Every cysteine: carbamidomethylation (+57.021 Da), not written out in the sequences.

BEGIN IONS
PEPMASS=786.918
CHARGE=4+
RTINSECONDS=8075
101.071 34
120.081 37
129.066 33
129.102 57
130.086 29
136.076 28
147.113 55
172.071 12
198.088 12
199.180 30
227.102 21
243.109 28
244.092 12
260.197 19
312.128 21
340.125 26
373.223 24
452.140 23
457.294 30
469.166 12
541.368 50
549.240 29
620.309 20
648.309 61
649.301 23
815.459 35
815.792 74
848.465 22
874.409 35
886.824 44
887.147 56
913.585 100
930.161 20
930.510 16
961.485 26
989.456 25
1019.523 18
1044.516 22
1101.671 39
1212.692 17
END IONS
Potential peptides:
1. AGNNEDVSFSRPADLDLIQSTPFKPLALK via the M+1 peak (strong)
Calculated monoisotopic mass: 3142.6299 Da
Cleavages seen: 10 of 28
From protein: Mitochondrial fission factor (MFF, Q9GZY8)
Neutral mass: 3143.643 Da (M+1 peak)
Marked peaks:
a2	101.071
Imm-F	120.081
b2	129.066
y1-H2O	129.102
y1-NH3	130.086
y1	147.113
internal-GN	172.071
b3	243.109
internal-NE	244.092
y2	260.197
b4-NH3	340.125
internal-PFK	373.223
y8++	457.294
b5-NH3	469.166
y5	541.368
y22+++	815.459
y22+++ M+1	815.792
y23+++	848.465
y24+++	886.824
y8	913.585
y10	1101.671
y11-NH3	1212.692

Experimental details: Material from Homo sapiens was analysed. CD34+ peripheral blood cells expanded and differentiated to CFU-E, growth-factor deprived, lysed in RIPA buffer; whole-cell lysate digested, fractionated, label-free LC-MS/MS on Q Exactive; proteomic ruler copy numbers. Sample details: strain: primary erythroid progenitor (CFU-E) cells; material: whole cell lysate; clinical group: healthy donor; treatment: unstimulated, growth factor deprived; method: label-free LC-MS/MS, Q Exactive. Which fragmentation method? HCD.